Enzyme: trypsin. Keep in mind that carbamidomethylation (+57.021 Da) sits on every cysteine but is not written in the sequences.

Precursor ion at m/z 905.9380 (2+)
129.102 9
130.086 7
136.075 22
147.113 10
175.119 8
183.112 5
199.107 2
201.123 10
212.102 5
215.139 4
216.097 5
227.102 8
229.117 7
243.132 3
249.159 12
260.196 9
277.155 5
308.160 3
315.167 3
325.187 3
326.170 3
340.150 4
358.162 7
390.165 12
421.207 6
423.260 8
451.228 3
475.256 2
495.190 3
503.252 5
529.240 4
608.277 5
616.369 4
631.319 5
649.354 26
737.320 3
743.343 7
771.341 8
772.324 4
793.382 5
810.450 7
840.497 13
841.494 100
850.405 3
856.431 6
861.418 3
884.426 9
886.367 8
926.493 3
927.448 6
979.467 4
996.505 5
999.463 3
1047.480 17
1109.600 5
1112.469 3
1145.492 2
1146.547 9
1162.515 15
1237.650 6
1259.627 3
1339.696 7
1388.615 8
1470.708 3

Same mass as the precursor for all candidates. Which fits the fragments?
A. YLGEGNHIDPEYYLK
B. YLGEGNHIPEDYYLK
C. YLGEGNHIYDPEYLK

Pick C, YLGEGNHIYDPEYLK.

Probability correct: 0.99
Assigned peaks: y1-H2O = 129.10, y1-NH3 = 130.09, imm. Y = 136.08, y1 = 147.11, a2 = 249.16, y2 = 260.20, b2 = 277.16, internal PEY = 390.17, y3 = 423.26, internal PEYL = 503.25, internal HIYD = 529.24, y5 = 649.35, a7 = 743.34, b7 = 771.34, a8 = 856.43, b8 = 884.43, y7 = 927.45, b9 = 1047.48, b10-NH3 = 1145.49, b10 = 1162.52, b12 = 1388.62
Probably mixed in: EVELTGALADGHGAEVLK [z=2] - b2 = 229.12, b3 = 358.16, y6 = 616.37, y8 = 810.45, y10 = 996.51, y11 = 1109.60, y13 = 1237.65